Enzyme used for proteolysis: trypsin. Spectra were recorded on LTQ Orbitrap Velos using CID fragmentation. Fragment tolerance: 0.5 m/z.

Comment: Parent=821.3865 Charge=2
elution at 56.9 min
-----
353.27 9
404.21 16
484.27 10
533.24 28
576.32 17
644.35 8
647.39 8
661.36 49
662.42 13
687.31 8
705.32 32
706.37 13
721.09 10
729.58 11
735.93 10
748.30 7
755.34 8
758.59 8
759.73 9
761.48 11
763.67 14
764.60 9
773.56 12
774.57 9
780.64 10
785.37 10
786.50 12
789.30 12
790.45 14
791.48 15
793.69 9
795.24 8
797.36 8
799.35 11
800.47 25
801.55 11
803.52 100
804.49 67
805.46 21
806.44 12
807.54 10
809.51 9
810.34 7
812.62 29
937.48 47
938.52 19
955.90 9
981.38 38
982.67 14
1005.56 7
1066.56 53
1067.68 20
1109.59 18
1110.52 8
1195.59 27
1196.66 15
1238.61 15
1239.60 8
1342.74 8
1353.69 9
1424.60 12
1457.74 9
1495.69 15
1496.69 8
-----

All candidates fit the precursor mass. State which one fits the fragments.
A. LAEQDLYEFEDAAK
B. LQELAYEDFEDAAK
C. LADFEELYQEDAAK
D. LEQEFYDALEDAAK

Answer: C

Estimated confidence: 99%
Explained peaks:
  404.21 y4
  533.24 y5
  661.36 y6
  937.48 y8
  1066.56 y9
  1195.59 y10
  1342.74 y11
  1457.74 y12
  729.58 y12++
  576.32 b5
  705.32 b6
  981.38 b8
  1109.59 b9
  1238.61 b10
  1353.69 b11
  1424.60 b12
  1495.69 b13
  644.35 y6-NH3
  687.31 b6-H2O
  800.47 b7-H2O
  790.45 a7
  812.62 precursor-H2O++
  662.42 y6 M+1
  706.37 b6 M+1
  801.55 b7-H2O M+1
  938.52 y8 M+1
  1067.68 y9 M+1
  1110.52 b9 M+1
  1196.66 y10 M+1
  1239.60 b10 M+1
  1496.69 b13 M+1